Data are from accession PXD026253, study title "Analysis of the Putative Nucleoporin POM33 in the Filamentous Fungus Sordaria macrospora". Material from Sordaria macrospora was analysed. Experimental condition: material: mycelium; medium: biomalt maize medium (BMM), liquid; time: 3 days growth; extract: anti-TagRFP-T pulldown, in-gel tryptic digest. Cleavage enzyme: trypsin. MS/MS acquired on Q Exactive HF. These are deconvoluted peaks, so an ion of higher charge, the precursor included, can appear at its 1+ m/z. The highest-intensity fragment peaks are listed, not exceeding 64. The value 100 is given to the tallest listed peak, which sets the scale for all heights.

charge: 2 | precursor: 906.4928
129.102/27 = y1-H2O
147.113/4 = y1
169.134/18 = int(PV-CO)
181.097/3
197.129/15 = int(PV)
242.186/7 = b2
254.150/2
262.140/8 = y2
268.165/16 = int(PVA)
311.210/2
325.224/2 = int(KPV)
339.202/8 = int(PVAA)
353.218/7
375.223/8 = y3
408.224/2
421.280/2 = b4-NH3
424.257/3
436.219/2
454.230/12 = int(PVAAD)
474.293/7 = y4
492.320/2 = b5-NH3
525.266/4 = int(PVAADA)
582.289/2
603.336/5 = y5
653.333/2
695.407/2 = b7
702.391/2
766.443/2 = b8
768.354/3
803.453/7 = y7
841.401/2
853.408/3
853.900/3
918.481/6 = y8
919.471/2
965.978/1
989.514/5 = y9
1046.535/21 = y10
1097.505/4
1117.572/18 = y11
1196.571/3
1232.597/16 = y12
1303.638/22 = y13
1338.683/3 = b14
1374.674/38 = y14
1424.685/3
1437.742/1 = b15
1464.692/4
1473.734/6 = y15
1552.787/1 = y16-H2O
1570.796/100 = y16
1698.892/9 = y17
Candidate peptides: {"LKPVAADAGADSIEVLDK": "99%"}
Mass error: +1.9 ppm | Intensity explained: 88% | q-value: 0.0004 | Source protein: Succinate dehydrogenase [ubiquinone] flavoprotein subunit, mitochondrial (SMACR_01605, A0A8S9A099) | Position in protein: 483-500 | Protein's organism: Sordaria macrospora | Observed mass: 1810.971 Da